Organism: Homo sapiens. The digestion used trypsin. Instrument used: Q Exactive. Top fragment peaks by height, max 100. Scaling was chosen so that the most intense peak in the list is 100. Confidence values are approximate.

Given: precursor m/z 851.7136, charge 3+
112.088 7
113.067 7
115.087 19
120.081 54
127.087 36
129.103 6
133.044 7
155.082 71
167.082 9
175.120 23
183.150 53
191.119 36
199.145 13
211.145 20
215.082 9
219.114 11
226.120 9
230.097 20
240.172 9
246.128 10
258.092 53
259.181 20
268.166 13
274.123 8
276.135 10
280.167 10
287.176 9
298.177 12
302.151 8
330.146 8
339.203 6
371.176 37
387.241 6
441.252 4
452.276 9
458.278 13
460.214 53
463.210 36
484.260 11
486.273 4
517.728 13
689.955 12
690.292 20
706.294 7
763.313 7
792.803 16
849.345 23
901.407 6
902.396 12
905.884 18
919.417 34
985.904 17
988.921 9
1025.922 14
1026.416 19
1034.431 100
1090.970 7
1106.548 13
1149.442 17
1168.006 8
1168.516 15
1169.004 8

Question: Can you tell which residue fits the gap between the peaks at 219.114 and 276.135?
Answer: The gap comes to 57.021. The residue that fits is glycine (G), residue mass 57.021.

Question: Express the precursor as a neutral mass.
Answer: (m/z − 1.00728) × 3 = 2552.119 Da.

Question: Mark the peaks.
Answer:
y1	175.120
y3	463.210
y5	706.294
y7	919.417
y7²⁺	460.214
y8²⁺	517.728
y12²⁺	792.803
y13²⁺	849.345
y14²⁺	905.884
y15²⁺	985.904
y17²⁺	1090.970
y19²⁺	1168.006
b2	219.114
b3	276.135
b5	486.273
y7-H2O	901.407
y7-NH3	902.396
y16-NH3²⁺	1025.922
a2	191.119
a5	458.278
int(GP-CO)	127.087
int(GP)	155.082
int(PL-CO)	183.150
int(PL)	211.145
int(PC(cam)-CO)	230.097
int(C(cam)I-CO)	246.128
int(PC(cam))	258.092
int(GPL)	268.166
int(C(cam)I)	274.123
int(FGP)	302.151
int(LPC(cam))	371.176
int(LPC(cam)I)	484.260
imm R-NH3	112.088
imm F	120.081
imm C(cam)	133.044
y16-NH3²⁺ isotope	1026.416
y19²⁺ isotope	1168.516

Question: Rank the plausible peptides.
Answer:
- AFGPLPC(cam)ILC(cam)TC(cam)EDGRQDC(cam)QR, almost certain, 99%

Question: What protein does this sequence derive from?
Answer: Chordin-like protein 2 (CHRDL2, Q6WN34), residues 271 to 291.

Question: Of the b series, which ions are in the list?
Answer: b2, b3 and b5.

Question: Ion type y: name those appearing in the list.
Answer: y1, y3, y5, y7, y8, y12, y13, y14, y15, y17 and y19.